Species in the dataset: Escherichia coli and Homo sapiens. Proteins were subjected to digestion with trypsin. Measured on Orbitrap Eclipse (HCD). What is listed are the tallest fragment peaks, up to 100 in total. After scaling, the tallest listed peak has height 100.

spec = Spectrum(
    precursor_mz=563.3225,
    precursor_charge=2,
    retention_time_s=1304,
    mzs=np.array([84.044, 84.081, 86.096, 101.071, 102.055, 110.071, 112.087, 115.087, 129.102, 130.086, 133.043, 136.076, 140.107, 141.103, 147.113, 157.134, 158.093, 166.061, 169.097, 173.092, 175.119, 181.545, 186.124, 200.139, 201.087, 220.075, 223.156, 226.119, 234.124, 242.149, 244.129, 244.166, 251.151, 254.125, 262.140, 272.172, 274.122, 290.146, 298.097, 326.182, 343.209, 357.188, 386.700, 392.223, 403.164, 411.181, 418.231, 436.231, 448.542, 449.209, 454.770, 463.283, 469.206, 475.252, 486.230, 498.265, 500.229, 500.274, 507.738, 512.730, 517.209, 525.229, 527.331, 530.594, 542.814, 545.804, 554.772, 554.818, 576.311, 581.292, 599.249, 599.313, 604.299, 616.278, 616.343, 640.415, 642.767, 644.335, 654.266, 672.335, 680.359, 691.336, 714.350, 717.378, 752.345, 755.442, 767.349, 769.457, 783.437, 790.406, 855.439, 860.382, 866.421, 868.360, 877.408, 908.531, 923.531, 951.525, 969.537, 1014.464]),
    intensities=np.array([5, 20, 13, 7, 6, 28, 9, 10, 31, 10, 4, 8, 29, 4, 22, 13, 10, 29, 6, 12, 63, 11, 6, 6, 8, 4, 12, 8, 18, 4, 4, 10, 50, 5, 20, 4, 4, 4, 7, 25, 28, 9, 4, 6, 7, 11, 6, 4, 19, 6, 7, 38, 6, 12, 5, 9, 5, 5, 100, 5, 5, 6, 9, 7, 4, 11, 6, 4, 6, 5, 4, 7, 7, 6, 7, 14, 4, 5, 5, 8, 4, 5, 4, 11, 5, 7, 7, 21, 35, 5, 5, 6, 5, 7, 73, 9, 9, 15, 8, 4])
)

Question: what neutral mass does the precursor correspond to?
First m/z − 1.00728, then × 2: 1124.630 Da.

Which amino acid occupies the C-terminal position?
Residue: arginine (R).

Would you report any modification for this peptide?
Modified: yes (propionylation on K6).

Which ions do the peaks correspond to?
mz,ion
175.119,y1 +R
343.209,y3 +PA
527.331,y4 +K[Propionyl]
640.415,y5 +L
769.457,y6 +E
463.283,y7++ +R
201.087,b2 +AE
357.188,b3 +R
486.230,b4 +E
599.313,b5 +L
783.437,b6 +K[Propionyl]
392.223,b6++
951.525,b8 +PA
158.093,y1-NH3
326.182,y3-NH3
908.531,y7-NH3
454.770,y7-NH3++
469.206,b4-NH3
173.092,a2
755.442,a6
923.531,a8
84.044,E-H2O immonium
86.096,L/I immonium
102.055,E immonium
112.087,R-NH3 immonium

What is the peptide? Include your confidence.
AERELK[Propionyl]PAR (good, 90%)

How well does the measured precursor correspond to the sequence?
Error in ppm: +0.2 (calculated m/z 563.3224).